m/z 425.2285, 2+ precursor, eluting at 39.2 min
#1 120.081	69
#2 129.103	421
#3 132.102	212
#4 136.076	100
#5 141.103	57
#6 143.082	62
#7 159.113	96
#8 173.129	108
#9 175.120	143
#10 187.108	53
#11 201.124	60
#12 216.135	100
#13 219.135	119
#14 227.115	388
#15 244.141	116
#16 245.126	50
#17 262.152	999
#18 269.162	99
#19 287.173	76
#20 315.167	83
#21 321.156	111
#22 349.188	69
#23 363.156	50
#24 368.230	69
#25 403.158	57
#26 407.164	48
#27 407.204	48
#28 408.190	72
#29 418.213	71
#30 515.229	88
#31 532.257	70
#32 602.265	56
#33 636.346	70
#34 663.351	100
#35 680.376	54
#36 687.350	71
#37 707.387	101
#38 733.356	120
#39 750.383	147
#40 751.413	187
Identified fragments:
132.102 → y1 +I
219.135 → y2 +S
663.351 → y6
750.383 → y7 +S
187.108 → b2 +VS
201.124 → y2-H2O
315.167 → y3-H2O
733.356 → y7-NH3
368.230 → b4-H2O
159.113 → a2
269.162 → int SKA-H2O
287.173 → int SKA
418.213 → int SKAM
Interpretation: VSKAMNSI (almost certain, 99%)
Modifications: none
Elemental formula: C35H64N10O12S
Precursor mass error: -0.2 ppm
Bonds covered: 4 of 7
Order taken from the database: K3-N6

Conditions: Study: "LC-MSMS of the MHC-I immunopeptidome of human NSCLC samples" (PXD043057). Sample species: Homo sapiens. Sample conditions: material: lung tumor tissue; clinical group: non-small cell lung carcinoma; extract: MHC class I immunoprecipitation (W6/32), eluted peptides. No enzymatic digestion preceded the measurement of these peptides. Source instrument: orbitrap.